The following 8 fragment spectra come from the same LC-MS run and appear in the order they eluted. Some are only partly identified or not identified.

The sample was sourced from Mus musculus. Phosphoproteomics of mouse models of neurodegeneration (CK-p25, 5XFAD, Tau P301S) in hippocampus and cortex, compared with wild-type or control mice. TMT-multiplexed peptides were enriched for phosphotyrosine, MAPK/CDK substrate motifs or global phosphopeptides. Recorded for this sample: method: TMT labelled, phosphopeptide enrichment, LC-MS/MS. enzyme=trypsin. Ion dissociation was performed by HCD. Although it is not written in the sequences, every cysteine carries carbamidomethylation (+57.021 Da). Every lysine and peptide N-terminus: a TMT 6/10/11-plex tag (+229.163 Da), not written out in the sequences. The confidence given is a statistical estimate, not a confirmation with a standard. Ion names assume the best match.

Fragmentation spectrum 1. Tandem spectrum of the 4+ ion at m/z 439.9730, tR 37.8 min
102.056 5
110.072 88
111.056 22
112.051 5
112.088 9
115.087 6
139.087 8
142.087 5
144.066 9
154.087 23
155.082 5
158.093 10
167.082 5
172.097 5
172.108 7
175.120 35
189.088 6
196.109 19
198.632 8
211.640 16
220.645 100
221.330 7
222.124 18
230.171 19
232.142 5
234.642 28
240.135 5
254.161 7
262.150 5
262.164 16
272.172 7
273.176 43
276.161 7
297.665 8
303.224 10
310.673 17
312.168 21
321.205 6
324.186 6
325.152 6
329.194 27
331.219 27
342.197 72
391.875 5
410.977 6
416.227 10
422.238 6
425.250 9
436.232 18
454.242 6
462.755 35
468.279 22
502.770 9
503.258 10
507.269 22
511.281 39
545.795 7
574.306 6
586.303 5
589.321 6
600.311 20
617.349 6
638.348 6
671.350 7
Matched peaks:
  110.072 imm(H)
  112.088 imm(R-NH3)
  155.082 int. PG
  158.093 y1-NH3
  175.120 y1
  230.171 whole tag
  232.142 y2
  234.642 b2++
  254.161 int. PR
  276.161 b3-H2O++
  303.224 a1
  312.168 y3-NH3
  329.194 y3
  331.219 b1
  416.227 y4
  454.242 y9-NH3++
  462.755 y9++
  468.279 b2
  502.770 y10-NH3++
  503.258 y5
  511.281 y10++
  545.795 y11-H3PO4++
  600.311 y6
  638.348 b4-H3PO4
  671.350 y7
Assignment: THTS(ph)PPRAPSSPGR
Chance of being right: 0.65
Other candidates: THT(ph)SPPRAPSSPGR (confidence 0.35)
Same sequence; the site is what is uncertain.

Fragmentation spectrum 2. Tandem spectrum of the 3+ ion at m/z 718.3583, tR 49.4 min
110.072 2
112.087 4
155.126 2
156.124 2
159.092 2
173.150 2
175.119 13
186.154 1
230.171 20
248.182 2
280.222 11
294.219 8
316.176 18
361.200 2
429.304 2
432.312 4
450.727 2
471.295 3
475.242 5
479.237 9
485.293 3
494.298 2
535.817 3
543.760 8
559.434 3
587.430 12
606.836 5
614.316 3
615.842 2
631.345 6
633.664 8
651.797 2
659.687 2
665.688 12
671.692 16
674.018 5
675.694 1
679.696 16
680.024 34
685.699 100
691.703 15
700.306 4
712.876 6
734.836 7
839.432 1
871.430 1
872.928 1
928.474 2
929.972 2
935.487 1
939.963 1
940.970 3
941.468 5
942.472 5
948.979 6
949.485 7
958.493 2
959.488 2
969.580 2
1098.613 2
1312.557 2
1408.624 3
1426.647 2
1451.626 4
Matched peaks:
  112.087 imm(R-NH3)
  159.092 imm(W)
  175.119 y1
  230.171 whole tag
  294.219 b1++
  316.176 y4++
  361.200 y2
  450.727 y7++
  475.242 y3
  479.237 y8++
  485.293 b5-H3PO4++
  543.760 y9++
  559.434 a1
  587.430 b1
  606.836 b8-H3PO4++
  614.316 y4-NH3
  631.345 y4
  651.797 y11++
  685.699 parent-H3PO4+++
  712.876 b10-H3PO4++
  734.836 y13-H3PO4++
  969.580 b5-H3PO4
  1098.613 b6-H3PO4
Assignment: KPS(ph)SEEGGPDRNWR
Chance of being right: 0.95
Other candidates: KPSS(ph)EEGGPDRNWR (confidence 0.05)
Same sequence; the site is what is uncertain.

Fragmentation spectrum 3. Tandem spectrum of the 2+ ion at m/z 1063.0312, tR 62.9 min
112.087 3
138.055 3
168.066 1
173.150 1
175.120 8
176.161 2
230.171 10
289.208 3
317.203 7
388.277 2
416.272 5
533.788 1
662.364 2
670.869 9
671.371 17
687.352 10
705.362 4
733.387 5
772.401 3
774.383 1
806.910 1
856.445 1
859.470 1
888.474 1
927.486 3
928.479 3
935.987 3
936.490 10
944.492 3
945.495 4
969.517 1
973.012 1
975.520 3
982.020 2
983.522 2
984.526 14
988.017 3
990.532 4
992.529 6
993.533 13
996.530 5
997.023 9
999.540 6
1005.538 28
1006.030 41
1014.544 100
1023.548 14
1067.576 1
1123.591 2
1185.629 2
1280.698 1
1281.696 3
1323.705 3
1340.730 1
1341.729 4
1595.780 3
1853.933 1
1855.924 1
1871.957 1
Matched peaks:
  112.087 imm(R-NH3)
  175.120 y1
  230.171 whole tag
  289.208 a1
  317.203 b1
  388.277 a2
  416.272 b2
  533.788 y10-NH3++
  670.869 y13++
  687.352 b5-H3PO4
  733.387 y7
  774.383 b6-H3PO4
  944.492 b8-H3PO4
  969.517 y9-NH3
  1123.591 y11-NH3
  1323.705 y13-NH3
  1340.730 y13
Assignment: SVSS(ph)DSLGPPRPVSTSSR
Chance of being right: 0.50
Other candidates: SVS(ph)SDSLGPPRPVSTSSR (confidence 0.35)
Same sequence; the site is what is uncertain.

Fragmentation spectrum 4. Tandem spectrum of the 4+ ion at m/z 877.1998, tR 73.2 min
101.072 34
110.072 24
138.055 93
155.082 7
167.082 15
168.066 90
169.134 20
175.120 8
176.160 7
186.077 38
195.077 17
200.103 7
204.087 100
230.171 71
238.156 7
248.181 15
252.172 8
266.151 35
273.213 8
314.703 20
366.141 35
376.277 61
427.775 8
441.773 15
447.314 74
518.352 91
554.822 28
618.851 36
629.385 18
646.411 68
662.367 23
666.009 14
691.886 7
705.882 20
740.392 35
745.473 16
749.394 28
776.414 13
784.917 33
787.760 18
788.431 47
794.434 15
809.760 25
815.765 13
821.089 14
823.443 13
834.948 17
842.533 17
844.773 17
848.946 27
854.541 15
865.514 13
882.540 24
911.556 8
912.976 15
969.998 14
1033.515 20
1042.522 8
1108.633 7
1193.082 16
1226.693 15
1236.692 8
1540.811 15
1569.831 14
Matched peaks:
  101.072 imm(Q)
  200.103 int. AQ
  230.171 whole tag
  273.213 a1
  376.277 y1
  441.773 b6++
  447.314 y2
  518.352 y3
  554.822 b8++
  618.851 b9++
  629.385 y4-NH3
  646.411 y4
  662.367 b10++
  705.882 b11++
  740.392 b12-H2O++
  745.473 y5
  749.394 b12++
  784.917 b13++
  842.533 y6
  848.946 b14++
  854.541 a6
  865.514 b6-NH3
  882.540 b6
  911.556 y7-H3PO4
  912.976 b15++
  969.998 b16++
  1033.515 b18-NH3++
  1108.633 b8
  1226.693 y10-H3PO4
  1236.692 b9
Assignment: ARPSQLPEQSSSAQQNGSVSDIS(ph)PVQAAK
Chance of being right: 0.90
Other candidates: ARPSQLPEQSSSAQQNGSVS(ph)DISPVQAAK (confidence 0.05)
Same sequence; the site is what is uncertain.

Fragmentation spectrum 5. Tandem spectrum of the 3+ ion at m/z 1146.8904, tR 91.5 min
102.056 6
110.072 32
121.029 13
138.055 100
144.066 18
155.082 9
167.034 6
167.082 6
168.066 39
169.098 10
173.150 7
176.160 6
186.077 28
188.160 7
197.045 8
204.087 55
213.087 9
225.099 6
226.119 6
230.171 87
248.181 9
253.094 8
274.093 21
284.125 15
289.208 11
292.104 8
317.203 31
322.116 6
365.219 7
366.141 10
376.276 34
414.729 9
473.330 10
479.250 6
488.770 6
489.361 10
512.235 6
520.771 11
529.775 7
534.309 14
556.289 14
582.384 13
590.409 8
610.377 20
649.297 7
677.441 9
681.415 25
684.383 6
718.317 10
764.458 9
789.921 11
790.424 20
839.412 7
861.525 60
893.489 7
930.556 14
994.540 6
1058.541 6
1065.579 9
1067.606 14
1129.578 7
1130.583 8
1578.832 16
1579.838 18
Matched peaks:
  102.056 imm(E)
  110.072 imm(H)
  230.171 whole tag
  284.125 int. PDA
  289.208 a1
  317.203 b1
  365.219 int. PPVA
  376.276 y1
  489.361 y2
  512.235 int. PDALD
  534.309 y8-H3PO4++
  582.384 a4
  590.409 y3
  610.377 b4
  649.297 int. PDALDH
  677.441 y4
  681.415 b5
  789.921 y13-H3PO4++
  790.424 y13-H3PO4++ 13C
  861.525 y6
  893.489 b7-CH4SO
  930.556 y7-H3PO4
  994.540 b8-CH4SO
  1058.541 b8
  1065.579 b9-CH4SO
  1067.606 y8-H3PO4
  1129.578 b9
  1130.583 b9 13C
  1578.832 y13-H3PO4
  1579.838 y13-H3PO4 13C
Assignment: SPPVAM(ox)ETASTGM(ox)AAVPDALDHS(ph)PSSTLK
Chance of being right: 0.99

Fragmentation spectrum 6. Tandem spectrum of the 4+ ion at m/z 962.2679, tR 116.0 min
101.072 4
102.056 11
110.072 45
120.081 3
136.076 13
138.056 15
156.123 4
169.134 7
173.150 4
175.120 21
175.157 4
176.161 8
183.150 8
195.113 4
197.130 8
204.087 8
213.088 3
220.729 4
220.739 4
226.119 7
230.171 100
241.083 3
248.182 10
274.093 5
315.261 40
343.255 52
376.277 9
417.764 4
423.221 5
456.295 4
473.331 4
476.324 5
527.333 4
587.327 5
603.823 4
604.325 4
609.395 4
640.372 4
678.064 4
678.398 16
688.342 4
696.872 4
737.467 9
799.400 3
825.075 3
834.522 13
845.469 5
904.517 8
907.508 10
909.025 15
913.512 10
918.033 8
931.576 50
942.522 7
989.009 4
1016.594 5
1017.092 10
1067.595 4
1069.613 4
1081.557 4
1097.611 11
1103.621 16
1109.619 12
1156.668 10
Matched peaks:
  110.072 imm(H)
  120.081 imm(F)
  175.120 y1
  230.171 whole tag
  315.261 a1
  343.255 b1
  417.764 y8++
  456.295 y4
  476.324 b5++
  527.333 y5
  609.395 int. PPGK
  737.467 y7
  834.522 y8
  931.576 y9
  1016.594 b16-H3PO4++
  1017.092 b16-H3PO4++ 13C
  1081.557 y10-NH3
Assignment: LPPGKPGVGDVSRPFS(ph)PPIHSSS(ph)PPPIAPLAR
Chance of being right: 0.45
Other candidates: LPPGKPGVGDVS(ph)RPFSPPIHSSS(ph)PPPIAPLAR (confidence 0.15); LPPGKPGVGDVSRPFS(ph)PPIHS(ph)SSPPPIAPLAR (confidence 0.10); LPPGKPGVGDVSRPFS(ph)PPIHSS(ph)SPPPIAPLAR (confidence 0.05)
Same sequence; the site is what is uncertain.

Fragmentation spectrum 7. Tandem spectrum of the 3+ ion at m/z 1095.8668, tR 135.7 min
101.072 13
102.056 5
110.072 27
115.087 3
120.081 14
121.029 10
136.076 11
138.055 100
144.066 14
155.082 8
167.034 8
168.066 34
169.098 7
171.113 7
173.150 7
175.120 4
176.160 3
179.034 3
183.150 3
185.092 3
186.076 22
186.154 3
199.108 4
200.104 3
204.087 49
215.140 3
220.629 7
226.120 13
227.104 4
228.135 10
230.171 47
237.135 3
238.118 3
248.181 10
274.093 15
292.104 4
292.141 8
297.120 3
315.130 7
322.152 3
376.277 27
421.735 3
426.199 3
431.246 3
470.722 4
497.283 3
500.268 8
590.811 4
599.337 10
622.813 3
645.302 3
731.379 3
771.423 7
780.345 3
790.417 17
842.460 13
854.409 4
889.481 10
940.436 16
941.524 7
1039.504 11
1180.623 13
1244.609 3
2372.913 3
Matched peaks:
  101.072 imm(Q)
  102.056 imm(E)
  110.072 imm(H)
  120.081 imm(F)
  230.171 whole tag
  292.141 int. PGH
  315.130 int. QAD
  376.277 y1
  431.246 b2
  500.268 b3-H3PO4
  590.811 y9-CH4SO++
  599.337 b4-H3PO4
  622.813 y9++
  771.423 b6-H3PO4
  780.345 b5-H2O
  790.417 y5-CH4SO
  842.460 b7-H3PO4
  854.409 y5
  889.481 y6-CH4SO
  940.436 b7
  941.524 b8-H3PO4
  1039.504 b8
  1180.623 y9-CH4SO
  1244.609 y9
Assignment: SNS(ph)VTAAVQADLELEGFPGHVSM(ox)EDK
Chance of being right: 0.80

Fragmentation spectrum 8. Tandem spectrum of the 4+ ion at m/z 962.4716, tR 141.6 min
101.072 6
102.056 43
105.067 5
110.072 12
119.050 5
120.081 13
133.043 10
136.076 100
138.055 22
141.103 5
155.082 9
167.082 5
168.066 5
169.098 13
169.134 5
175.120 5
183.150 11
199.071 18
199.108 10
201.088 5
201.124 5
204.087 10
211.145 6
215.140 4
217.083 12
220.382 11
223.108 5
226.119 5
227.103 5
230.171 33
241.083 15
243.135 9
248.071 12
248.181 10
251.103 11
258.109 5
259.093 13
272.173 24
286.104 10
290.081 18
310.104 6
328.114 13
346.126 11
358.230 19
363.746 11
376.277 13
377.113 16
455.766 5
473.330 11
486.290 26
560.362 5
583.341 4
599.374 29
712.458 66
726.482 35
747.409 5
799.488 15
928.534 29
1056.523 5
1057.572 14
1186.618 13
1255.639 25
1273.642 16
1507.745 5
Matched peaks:
  101.072 imm(Q)
  102.056 imm(E)
  133.043 imm(C(cam))
  136.076 imm(Y)
  175.120 y1
  199.071 int. SE-H2O
  201.088 int. EA
  201.124 int. LS
  215.140 int. EI-CO
  217.083 int. SE
  223.108 int. SY-CO
  230.171 whole tag
  241.083 int. EE-H2O
  243.135 int. EI
  248.071 int. SC
  251.103 int. SY
  258.109 int. AAD
  259.093 int. EE
  272.173 y2
  290.081 int. CE
  328.114 int. SEE-H2O
  346.126 int. SEE
  358.230 b1
  363.746 y4++
  377.113 int. SCE
  486.290 b2
  599.374 b3
  712.458 b4
  726.482 y4
  799.488 b5
  928.534 b6
  1057.572 b7
  1186.618 b8
  1255.639 b9-H2O
  1273.642 b9
  1507.745 b11
Assignment: QQLLSEEESYALSCEIEAAADANTTS(ph)PKPR
Chance of being right: 0.60
Other candidates: QQLLSEEESYALS(ph)CEIEAAADANTTSPKPR (confidence 0.10); QQLLSEEESYALSCEIEAAADANTT(ph)SPKPR (confidence 0.10); QQLLSEEESYALSCEIEAAADANT(ph)TSPKPR (confidence 0.05)
Same sequence; the site is what is uncertain.